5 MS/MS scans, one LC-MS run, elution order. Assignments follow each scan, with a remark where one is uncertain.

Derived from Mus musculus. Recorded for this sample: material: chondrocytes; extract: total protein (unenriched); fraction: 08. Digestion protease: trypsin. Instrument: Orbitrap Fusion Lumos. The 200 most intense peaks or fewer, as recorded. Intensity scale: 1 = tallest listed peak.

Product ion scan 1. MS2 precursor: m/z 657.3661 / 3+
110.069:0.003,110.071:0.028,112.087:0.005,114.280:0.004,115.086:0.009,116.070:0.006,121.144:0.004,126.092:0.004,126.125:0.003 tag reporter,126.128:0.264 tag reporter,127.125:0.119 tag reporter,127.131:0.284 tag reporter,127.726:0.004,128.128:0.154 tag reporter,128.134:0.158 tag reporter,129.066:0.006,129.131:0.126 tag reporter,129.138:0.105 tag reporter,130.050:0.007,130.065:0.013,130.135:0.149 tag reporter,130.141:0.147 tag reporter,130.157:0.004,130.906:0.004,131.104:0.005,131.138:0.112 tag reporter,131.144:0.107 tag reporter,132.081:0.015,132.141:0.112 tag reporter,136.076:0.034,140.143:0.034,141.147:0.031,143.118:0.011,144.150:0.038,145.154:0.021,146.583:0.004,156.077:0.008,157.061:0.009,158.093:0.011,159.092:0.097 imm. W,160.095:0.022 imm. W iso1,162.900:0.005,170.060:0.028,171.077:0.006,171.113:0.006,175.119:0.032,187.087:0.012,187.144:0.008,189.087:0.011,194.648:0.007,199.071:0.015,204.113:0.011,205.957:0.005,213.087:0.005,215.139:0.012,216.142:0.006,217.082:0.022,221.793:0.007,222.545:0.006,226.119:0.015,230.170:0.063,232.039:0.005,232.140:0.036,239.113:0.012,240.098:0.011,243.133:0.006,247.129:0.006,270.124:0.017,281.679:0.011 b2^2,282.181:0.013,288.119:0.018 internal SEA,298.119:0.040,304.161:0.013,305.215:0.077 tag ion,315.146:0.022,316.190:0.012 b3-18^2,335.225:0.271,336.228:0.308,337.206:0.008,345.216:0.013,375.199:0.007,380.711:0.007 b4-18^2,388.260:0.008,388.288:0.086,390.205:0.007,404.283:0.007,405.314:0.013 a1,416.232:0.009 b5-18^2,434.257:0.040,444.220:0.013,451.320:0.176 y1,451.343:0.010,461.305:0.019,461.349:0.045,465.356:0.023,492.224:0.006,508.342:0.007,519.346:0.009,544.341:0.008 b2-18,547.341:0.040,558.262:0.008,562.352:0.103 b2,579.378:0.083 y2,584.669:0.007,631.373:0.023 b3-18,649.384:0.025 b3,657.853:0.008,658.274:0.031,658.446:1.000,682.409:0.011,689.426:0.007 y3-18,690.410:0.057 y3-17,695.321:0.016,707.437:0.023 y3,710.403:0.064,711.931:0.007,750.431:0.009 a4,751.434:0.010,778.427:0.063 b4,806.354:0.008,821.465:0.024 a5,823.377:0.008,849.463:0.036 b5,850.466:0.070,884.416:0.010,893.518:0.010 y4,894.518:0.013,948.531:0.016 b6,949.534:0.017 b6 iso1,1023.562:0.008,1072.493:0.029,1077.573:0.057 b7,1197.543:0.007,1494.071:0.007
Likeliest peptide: K(tmtpro)ESEAVEWQQK(tmtpro) - 0.99
Mods: a TMTpro tag on K1 and a TMTpro tag on K11
Cleavages seen: 9 of 10

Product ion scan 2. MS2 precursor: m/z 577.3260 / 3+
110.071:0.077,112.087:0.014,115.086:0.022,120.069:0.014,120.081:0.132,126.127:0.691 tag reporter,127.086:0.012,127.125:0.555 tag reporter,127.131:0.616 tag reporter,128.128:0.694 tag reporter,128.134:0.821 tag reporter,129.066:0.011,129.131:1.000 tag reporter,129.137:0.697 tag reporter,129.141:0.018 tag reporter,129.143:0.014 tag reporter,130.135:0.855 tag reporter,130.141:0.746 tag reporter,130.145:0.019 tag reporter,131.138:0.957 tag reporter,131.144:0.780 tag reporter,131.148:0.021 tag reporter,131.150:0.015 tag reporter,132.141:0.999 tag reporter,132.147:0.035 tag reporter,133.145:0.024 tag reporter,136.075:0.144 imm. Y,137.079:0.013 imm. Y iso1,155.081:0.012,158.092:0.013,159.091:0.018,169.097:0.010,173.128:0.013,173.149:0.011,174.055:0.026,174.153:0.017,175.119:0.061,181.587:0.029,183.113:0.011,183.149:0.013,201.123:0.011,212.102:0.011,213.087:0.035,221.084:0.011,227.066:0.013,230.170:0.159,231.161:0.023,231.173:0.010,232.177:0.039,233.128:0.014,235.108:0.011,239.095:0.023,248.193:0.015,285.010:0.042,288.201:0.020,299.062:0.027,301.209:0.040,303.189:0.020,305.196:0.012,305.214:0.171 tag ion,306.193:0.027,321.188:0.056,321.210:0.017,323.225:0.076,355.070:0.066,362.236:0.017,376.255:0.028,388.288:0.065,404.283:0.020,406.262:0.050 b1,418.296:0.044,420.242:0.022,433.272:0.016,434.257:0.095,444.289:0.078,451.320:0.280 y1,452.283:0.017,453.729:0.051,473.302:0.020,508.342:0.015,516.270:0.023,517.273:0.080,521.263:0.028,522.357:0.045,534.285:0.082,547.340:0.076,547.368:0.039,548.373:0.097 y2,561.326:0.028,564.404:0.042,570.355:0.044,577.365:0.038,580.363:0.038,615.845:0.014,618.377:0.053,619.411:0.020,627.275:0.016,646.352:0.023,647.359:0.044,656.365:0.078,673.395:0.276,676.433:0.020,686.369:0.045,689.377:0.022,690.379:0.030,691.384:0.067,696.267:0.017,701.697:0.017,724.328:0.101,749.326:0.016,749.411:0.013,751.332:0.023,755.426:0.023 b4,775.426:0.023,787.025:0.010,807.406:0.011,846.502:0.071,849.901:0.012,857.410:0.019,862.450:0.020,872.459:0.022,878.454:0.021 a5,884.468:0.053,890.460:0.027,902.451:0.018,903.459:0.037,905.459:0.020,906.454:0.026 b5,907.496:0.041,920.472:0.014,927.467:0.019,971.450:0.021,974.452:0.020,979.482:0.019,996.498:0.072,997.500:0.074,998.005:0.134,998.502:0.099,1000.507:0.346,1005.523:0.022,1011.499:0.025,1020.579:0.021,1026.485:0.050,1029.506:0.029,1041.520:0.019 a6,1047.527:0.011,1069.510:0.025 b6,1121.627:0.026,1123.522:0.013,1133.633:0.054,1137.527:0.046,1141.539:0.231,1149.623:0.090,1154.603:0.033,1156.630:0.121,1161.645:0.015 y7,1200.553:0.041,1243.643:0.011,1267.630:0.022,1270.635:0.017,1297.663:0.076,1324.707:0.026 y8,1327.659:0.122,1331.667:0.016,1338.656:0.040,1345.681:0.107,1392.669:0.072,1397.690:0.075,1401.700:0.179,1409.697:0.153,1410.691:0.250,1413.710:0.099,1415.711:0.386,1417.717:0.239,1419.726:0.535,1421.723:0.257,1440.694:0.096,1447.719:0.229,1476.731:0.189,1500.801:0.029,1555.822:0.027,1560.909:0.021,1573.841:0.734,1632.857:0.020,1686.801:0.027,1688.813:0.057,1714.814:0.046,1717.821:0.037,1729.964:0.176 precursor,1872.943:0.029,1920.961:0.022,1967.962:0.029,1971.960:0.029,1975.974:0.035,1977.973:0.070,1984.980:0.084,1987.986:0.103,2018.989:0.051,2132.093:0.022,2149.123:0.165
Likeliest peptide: (tmtpro)-TYSVEYLPK(tmtpro), carrying a sodium ion in place of a proton (+21.982 Da) at an undetermined site - 0.40; else none of these - 0.60

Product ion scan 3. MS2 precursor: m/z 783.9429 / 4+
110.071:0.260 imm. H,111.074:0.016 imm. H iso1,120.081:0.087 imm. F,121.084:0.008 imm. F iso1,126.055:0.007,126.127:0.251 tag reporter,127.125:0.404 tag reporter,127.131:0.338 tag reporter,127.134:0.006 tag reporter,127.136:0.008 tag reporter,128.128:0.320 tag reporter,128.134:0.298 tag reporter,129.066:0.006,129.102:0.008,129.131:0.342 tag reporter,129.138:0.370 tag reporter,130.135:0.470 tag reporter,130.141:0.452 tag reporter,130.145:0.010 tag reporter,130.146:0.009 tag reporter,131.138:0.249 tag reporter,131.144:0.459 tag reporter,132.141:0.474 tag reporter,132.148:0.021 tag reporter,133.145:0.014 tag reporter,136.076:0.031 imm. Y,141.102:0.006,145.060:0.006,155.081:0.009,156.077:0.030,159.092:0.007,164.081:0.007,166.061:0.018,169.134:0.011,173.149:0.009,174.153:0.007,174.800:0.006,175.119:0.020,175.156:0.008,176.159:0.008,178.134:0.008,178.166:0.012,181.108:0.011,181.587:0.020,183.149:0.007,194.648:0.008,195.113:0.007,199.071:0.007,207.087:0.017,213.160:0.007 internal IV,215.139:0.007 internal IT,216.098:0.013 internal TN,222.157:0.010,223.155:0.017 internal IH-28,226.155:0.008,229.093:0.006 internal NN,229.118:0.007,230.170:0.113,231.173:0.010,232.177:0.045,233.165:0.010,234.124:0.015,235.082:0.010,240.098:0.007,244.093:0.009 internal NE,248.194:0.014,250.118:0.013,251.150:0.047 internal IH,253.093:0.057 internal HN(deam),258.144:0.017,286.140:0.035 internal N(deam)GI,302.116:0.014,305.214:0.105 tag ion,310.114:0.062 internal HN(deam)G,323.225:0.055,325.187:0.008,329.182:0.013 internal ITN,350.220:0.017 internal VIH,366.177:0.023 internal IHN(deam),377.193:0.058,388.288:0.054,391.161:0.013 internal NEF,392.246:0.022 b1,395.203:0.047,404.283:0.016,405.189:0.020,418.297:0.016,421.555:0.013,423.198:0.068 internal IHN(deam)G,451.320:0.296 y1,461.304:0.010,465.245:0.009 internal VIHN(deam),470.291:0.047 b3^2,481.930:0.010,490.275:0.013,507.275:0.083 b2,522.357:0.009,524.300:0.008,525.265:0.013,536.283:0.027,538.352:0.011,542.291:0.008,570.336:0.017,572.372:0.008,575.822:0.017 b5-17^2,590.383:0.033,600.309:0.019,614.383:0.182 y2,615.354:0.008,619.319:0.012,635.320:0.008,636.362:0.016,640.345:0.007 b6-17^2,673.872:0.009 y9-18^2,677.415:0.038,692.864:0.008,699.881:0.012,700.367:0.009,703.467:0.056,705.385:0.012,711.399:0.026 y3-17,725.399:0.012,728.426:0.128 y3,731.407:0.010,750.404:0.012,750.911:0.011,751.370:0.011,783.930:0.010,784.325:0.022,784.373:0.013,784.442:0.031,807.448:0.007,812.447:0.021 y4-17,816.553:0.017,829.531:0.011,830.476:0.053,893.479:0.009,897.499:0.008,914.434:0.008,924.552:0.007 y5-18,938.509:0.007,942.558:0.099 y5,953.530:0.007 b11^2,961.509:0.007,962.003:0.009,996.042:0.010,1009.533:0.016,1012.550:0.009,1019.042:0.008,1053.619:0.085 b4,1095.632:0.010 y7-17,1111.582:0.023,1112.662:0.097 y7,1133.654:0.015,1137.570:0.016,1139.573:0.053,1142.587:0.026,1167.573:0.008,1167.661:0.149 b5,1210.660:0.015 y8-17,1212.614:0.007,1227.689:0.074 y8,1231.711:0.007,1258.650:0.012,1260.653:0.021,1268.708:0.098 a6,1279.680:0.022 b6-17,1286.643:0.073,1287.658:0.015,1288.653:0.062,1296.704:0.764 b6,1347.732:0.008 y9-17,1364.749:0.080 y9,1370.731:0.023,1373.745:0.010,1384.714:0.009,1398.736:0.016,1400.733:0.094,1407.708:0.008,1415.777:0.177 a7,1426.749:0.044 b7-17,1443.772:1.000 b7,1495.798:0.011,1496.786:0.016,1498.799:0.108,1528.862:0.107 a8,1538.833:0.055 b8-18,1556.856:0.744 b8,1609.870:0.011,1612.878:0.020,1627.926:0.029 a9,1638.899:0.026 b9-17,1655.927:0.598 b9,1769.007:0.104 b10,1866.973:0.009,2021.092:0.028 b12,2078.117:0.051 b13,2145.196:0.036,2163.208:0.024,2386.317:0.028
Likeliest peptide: (tmtpro)-SDK(tmtpro)NNEFIVIHN(deam)GIITNYK(tmtpro) - 0.99
Mods: a TMTpro tag on the N-terminus, a TMTpro tag on K3, deamidation on N12 and a TMTpro tag on K19
Cleavages seen: 17 of 18

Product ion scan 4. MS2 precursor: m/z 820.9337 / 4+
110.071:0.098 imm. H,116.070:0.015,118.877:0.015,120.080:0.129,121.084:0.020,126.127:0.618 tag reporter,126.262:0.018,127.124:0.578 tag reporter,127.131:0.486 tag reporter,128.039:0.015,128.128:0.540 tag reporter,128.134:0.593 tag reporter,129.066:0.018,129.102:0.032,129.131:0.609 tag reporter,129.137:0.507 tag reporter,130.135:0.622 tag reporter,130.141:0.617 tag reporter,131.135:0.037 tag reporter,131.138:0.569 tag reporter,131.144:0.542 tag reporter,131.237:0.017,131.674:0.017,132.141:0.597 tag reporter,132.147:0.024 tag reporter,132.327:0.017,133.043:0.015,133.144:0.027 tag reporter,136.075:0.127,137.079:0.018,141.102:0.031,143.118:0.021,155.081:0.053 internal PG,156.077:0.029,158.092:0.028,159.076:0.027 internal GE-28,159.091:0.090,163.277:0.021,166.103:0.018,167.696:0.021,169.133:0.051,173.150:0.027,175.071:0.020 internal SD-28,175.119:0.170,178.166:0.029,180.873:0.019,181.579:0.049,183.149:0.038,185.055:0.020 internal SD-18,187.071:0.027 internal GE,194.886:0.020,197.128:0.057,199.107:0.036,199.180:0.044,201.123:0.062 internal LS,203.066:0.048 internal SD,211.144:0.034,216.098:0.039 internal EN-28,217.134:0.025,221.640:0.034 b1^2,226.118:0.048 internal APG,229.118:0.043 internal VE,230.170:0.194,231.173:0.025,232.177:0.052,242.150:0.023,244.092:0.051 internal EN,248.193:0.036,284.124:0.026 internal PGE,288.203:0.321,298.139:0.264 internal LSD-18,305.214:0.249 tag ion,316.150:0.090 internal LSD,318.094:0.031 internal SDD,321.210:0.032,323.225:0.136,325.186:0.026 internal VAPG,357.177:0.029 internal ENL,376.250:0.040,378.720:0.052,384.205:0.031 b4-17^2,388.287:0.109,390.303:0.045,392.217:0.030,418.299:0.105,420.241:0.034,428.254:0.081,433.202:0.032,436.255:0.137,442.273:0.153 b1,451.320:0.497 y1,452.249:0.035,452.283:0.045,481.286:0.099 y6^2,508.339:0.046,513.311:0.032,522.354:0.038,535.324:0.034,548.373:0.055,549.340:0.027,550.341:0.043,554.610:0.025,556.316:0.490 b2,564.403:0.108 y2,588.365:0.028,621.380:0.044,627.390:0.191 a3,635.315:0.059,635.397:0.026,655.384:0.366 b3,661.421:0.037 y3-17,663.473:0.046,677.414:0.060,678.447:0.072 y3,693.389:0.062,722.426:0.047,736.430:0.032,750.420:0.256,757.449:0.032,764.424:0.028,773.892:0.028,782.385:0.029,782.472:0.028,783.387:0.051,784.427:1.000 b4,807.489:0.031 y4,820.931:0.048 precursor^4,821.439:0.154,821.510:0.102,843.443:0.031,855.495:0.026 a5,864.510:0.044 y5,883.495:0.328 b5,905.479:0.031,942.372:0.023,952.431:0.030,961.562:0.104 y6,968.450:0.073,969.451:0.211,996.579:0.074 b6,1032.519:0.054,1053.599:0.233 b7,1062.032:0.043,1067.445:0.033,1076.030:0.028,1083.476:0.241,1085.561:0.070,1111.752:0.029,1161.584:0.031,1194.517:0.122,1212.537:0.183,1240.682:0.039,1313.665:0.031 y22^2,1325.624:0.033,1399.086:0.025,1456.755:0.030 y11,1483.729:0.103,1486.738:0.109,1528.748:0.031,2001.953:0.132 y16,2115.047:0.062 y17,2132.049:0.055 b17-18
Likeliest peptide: (tmtpro)-HNVEVLGILSDDVETDSVAPGENLK(tmtpro) with a sodium ion in place of a proton (+21.982 Da) (unlocalised) - 0.90

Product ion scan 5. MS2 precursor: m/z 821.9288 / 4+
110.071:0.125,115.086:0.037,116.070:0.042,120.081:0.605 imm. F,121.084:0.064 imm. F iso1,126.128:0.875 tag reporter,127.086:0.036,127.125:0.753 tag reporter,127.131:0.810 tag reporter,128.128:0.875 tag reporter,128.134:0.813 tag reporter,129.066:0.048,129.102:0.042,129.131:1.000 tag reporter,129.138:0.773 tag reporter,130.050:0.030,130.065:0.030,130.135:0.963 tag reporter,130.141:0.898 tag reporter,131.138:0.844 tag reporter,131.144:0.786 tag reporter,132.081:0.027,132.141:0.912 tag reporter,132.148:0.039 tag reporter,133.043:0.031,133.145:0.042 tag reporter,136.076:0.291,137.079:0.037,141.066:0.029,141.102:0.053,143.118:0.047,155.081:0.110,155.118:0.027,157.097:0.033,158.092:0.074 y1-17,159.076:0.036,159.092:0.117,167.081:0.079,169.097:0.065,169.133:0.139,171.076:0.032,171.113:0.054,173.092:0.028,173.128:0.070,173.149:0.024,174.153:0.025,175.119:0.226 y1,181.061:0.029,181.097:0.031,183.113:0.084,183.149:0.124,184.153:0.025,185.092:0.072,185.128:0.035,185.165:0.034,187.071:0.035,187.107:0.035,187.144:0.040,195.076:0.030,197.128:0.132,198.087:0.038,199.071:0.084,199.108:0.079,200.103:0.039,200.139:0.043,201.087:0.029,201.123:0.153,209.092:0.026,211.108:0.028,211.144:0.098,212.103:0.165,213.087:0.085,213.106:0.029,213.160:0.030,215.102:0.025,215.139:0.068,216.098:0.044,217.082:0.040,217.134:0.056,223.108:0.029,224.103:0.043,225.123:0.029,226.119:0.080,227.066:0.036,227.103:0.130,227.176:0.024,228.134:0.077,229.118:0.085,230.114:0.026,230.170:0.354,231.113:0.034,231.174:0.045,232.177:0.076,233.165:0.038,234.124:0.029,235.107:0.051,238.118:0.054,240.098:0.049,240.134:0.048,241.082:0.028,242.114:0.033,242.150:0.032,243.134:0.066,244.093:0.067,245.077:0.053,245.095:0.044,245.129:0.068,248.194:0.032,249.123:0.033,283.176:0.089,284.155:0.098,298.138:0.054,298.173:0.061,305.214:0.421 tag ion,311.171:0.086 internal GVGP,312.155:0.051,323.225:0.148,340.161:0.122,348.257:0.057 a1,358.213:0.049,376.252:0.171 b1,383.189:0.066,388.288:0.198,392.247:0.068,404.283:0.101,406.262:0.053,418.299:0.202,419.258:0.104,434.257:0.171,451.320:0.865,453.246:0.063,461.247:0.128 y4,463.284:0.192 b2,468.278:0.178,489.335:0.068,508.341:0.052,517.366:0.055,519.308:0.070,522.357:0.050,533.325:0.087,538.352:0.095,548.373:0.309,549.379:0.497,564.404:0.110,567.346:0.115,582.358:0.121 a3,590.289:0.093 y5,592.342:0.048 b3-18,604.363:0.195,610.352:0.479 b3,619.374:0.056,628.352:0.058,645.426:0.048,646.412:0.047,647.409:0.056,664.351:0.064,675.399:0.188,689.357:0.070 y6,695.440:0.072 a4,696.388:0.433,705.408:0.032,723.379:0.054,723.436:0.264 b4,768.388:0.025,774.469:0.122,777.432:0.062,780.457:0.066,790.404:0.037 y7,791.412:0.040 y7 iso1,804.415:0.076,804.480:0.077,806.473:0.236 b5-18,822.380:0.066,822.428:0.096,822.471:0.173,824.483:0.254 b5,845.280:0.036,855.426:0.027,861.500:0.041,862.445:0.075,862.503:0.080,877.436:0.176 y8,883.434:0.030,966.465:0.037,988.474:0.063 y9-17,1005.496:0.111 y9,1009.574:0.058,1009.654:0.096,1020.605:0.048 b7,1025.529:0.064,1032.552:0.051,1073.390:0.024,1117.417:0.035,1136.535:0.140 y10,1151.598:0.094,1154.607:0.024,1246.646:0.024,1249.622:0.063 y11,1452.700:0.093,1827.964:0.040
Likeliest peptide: (tmtpro)-ASFITPVP(ox)GGVGPMTVAMLMQSTVESAQR selected as M+2 - 0.50; else (tmtpro)-ASFITPVPGGVGPMTVAM(ox)LMQSTVESAQR selected as M+2 - 0.20; else (tmtpro)-ASFITPVPGGVGPM(ox)TVAMLMQSTVESAQR selected as M+2 - 0.10; else none of these - 0.20
The peaks do not settle the modification site.